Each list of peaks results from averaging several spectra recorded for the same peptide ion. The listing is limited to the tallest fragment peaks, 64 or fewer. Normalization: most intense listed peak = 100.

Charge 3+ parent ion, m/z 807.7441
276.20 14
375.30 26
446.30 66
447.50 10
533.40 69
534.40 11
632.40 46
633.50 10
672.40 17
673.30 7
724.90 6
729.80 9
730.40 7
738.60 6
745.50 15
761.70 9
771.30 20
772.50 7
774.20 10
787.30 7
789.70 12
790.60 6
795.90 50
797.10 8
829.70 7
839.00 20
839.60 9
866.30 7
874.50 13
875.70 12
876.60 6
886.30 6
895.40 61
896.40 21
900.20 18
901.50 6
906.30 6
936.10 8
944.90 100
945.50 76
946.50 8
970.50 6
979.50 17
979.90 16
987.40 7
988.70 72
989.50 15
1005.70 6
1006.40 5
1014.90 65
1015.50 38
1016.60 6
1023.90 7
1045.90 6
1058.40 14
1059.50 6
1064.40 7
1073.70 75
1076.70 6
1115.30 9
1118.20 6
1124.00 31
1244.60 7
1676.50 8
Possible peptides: {"VDVGSTLVESAGETMAEIVSAVTR": "99%"}
Modified residues: none; Chemical formula: C101H173N27O39S; Explained intensity: 71%; From protein: Methyl-accepting chemotaxis protein I (tsr, P02942); Organism: Escherichia coli
Fragment annotation: 276.20 is y2+ | 375.30 is y3+ | 446.30 is y4+ | 533.40 is y5+ | 632.40 is y6+ | 745.50 is y7+ | 874.50 is y8+ | 945.50 is y9+ | 1076.70 is y10+ | 761.70 is y15++ | 672.40 is b7+ | 987.40 is b10+ | 1244.60 is b13+ | 774.20 is b16++ | 839.00 is b17++ | 895.40 is b18++ | 944.90 is b19++ | 988.70 is b20++ | 1023.90 is b21++ | 1073.70 is b22++ | 1124.00 is b23++ | 970.50 is b10-NH3+ | 729.80 is b15-H2O++ | 936.10 is b19-H2O++ | 979.50 is b20-H2O++ | 1014.90 is b21-H2O++ | 1115.30 is b23-H2O++ | 534.40 is y5+ iso1 | 633.50 is y6+ iso1 | 673.30 is b7+ iso1 | 946.50 is y9+ iso1

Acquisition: Material from Escherichia coli was analysed. MS/MS fragmentation: CID. Low-resolution MS/MS; allow 0.5 m/z on fragment masses.